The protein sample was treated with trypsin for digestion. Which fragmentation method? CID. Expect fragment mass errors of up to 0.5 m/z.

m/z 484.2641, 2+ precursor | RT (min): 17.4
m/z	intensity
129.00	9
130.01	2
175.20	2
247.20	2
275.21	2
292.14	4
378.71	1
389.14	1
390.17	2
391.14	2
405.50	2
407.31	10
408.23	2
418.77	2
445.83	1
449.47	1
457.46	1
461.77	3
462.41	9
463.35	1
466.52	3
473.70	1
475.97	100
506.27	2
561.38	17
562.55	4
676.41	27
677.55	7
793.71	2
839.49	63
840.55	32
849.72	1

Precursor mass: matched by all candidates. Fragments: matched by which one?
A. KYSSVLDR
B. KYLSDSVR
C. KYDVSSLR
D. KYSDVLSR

C
b and y ions matched to peaks: 7 for A, 7 for B, 9 for C and 7 for D.

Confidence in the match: very high
Identified fragments: 175.20 = y1; 275.21 = b2-NH3; 292.14 = b2; 390.17 = b3-NH3; 407.31 = b3; 408.23 = b3 13C; 462.41 = y4; 463.35 = y4 13C; 506.27 = b4; 561.38 = y5; 562.55 = y5 13C; 676.41 = y6; 677.55 = y6 13C; 839.49 = y7; 840.55 = y7 13C